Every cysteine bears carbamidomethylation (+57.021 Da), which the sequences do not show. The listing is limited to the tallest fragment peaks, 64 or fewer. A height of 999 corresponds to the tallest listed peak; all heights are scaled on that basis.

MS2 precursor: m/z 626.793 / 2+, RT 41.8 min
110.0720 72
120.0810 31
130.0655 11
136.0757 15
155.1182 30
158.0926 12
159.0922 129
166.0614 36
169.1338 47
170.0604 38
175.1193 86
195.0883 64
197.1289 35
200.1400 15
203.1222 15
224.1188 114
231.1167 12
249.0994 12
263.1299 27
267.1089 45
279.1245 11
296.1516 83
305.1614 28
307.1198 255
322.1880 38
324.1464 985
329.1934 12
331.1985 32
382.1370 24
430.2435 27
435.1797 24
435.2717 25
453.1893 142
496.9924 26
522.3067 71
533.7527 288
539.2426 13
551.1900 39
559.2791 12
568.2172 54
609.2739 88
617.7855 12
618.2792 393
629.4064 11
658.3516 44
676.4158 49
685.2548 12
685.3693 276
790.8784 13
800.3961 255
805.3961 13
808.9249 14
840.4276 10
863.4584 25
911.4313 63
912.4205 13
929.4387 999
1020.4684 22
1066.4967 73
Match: WHEDYSLFR
Probability correct: 99%
Calculated monoisotopic mass: 1251.5673 Da
Share of listed intensity explained: 78%
Protein: Ubiquitin carboxyl-terminal hydrolase 28 (USP28, Q96RU2)
Position in protein: 888-896
What each peak is: 175.1193: y1 | 322.1880: y2 | 435.2717: y3 | 522.3067: y4 | 685.3693: y5 | 800.3961: y6 | 929.4387: y7 | 1066.4967: y8 | 533.7527: y8²⁺ | 324.1464: b2 | 453.1893: b3 | 568.2172: b4 | 158.0926: y1-NH3 | 305.1614: y2-NH3 | 911.4313: y7-H2O | 912.4205: y7-NH3 | 435.1797: b3-H2O | 296.1516: a2 | 617.7855: p-H2O²⁺ | 618.2792: p-NH3²⁺ | 249.0994: HE-H2O internal | 267.1089: HE internal | 382.1370: HED internal | 110.0720: imm. H | 120.0810: imm. F | 136.0757: imm. Y | 159.0922: imm. W

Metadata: Source organism: Homo sapiens. Proteolysis was carried out with trypsin. Fragmentation was done with HCD.